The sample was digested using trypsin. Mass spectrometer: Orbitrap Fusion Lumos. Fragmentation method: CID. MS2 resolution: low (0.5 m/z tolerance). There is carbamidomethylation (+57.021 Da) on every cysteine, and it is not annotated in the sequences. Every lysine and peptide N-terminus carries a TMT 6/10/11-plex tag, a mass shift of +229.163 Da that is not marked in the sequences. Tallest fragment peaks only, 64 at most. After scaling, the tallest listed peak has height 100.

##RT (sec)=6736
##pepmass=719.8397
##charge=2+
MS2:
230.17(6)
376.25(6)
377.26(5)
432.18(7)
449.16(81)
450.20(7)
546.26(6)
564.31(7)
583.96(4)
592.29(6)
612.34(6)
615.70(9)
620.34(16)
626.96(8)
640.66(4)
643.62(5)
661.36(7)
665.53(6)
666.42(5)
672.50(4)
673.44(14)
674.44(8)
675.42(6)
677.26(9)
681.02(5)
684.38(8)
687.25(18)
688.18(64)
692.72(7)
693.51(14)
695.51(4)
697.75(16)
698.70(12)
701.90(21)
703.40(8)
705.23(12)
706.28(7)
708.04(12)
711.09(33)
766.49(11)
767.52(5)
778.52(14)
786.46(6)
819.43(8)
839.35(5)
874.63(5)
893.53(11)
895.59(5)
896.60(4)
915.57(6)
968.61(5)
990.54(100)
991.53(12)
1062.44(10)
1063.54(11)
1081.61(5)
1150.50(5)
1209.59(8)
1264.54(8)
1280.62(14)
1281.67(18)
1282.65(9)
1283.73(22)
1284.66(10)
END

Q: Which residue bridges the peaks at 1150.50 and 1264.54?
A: A gap of 114.04 fits asparagine (N), residue mass 114.04.

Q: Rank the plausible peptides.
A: FGWTGPDCNR
Assignment confidence: secure, 99%

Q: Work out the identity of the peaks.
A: {"449.16": "y3", "564.31": "y4", "661.36": "y5", "819.43": "y7", "1062.44": "y9", "377.26": "b1", "620.34": "b3", "778.52": "b5", "990.54": "b7", "1150.50": "b8", "1264.54": "b9", "432.18": "y3-NH3", "546.26": "y4-H2O", "703.40": "b4-H2O", "592.29": "a3", "711.09": "prec-H2O²⁺", "450.20": "y3 isotope", "991.53": "b7 isotope"}

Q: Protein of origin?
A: L-dopachrome tautomerase (Dct, P29812), residues 111 to 120.

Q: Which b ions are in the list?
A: b1, b3, b5, b7, b8 and b9.

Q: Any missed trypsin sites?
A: Missed cleavages: none.